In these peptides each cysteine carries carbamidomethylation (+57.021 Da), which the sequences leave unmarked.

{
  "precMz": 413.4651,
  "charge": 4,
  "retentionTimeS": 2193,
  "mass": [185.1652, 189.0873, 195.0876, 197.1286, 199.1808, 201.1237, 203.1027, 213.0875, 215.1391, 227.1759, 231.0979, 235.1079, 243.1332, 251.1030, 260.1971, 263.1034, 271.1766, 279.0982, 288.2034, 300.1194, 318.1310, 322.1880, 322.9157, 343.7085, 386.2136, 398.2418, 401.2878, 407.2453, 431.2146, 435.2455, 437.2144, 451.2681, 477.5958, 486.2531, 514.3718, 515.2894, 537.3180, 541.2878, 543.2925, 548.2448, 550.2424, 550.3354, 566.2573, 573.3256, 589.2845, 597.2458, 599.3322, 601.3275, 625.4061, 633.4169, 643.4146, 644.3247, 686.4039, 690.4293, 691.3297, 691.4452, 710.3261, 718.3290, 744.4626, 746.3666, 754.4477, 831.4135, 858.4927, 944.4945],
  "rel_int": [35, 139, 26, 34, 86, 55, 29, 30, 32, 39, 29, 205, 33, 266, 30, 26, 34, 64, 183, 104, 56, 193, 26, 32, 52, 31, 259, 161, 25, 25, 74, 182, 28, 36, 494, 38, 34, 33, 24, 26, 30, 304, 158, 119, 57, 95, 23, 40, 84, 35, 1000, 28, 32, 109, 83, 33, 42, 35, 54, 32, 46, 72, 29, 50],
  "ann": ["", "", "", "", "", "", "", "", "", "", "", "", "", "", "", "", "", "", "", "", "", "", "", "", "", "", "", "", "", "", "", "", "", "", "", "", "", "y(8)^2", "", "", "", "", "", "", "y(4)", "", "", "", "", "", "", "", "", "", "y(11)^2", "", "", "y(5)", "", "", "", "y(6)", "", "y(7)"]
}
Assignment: VAVNDAHLLQ(+0.98)YNHR - high
Formula: C72H111N23O22 | Monoisotopic mass: 1649.8274 Da | Precursor error: +2.4 ppm | Matched intensity: 6% | Backbone bonds with an ion: 6 of 13

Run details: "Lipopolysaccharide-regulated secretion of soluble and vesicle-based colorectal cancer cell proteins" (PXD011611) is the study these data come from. The sample comes from Homo sapiens. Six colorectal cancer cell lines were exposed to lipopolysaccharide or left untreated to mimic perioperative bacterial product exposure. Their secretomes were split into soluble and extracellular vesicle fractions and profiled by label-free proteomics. Recorded for this sample: health: colorectal cancer. Protein digestion was performed with trypsin. Run on Q Exactive, fragmented with HCD.